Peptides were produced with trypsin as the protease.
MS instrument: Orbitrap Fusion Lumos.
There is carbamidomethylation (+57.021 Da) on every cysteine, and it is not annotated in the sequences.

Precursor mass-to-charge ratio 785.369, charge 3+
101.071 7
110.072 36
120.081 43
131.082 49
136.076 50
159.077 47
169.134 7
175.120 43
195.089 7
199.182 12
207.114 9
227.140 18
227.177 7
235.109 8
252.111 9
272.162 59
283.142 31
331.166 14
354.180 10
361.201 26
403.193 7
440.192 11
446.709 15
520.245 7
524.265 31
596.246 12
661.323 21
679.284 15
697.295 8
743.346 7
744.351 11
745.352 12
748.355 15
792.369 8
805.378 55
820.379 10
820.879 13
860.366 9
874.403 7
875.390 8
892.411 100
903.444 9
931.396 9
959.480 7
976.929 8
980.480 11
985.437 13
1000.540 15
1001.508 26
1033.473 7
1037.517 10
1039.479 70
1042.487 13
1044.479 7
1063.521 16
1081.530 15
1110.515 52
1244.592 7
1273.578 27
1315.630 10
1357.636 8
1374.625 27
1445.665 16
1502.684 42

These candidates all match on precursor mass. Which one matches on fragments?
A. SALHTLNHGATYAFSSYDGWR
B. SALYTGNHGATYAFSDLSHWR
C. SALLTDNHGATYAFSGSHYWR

C, namely SALLTDNHGATYAFSGSHYWR. Counting the matched b and y ions gives 4 for A, 4 for B and 25 for C.

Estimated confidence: 0.99
Ion assignments: 175.12 -> y1, 361.20 -> y2, 524.27 -> y3, 661.32 -> y4, 331.17 -> y4^2, 748.36 -> y5, 805.38 -> y6, 403.19 -> y6^2, 892.41 -> y7, 446.71 -> y7^2, 1039.48 -> y8, 520.25 -> y8^2, 1110.52 -> y9, 1273.58 -> y10, 1374.63 -> y11, 1445.67 -> y12, 1502.68 -> y13, 820.38 -> y14^2, 985.44 -> y17^2, 159.08 -> b2, 272.16 -> b3, 980.48 -> b10, 1081.53 -> b11, 1244.59 -> b12, 1315.63 -> b13, 874.40 -> y7-H2O, 875.39 -> y7-NH3, 976.93 -> y17-NH3^2, 1033.47 -> y18-NH3^2, 1063.52 -> b11-H2O, 131.08 -> a2, 195.09 -> HG internal, 199.18 -> LL-CO internal, 207.11 -> YA-CO internal, 227.18 -> LL internal, 235.11 -> YA internal, 252.11 -> NH internal, 110.07 -> imm. H, 120.08 -> imm. F, 136.08 -> imm. Y, 820.88 -> y14^2+i